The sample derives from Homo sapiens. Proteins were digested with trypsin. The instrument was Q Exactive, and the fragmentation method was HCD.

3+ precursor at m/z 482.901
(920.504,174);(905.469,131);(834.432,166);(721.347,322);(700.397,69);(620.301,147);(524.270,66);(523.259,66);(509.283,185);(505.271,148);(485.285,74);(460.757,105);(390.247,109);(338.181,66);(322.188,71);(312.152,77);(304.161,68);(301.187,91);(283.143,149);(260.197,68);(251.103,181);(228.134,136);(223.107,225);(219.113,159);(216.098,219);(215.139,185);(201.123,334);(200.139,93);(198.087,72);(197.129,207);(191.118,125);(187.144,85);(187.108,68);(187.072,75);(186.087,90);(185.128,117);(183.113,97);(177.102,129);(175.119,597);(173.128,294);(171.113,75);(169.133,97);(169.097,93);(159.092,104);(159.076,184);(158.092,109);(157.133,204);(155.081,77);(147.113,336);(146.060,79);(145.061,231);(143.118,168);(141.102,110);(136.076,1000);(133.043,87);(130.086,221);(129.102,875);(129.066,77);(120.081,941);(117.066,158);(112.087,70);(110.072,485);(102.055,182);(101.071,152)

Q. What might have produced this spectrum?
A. SGSYFALTDDSKR (prob. 99%)

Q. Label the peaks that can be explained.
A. 175.119 -> y1, 390.247 -> y3, 505.271 -> y4, 620.301 -> y5, 721.347 -> y6, 834.432 -> y7, 905.469 -> y8, 145.061 -> b2, 158.092 -> y1-NH3, 117.066 -> a2, 112.087 -> R-NH3 immonium, 120.081 -> F immonium, 136.076 -> Y immonium

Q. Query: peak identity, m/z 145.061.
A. Ion b2 is the peak at m/z 145.061: the first 2 residues (SG), charge 1+.

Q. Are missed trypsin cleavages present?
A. 1: after K12.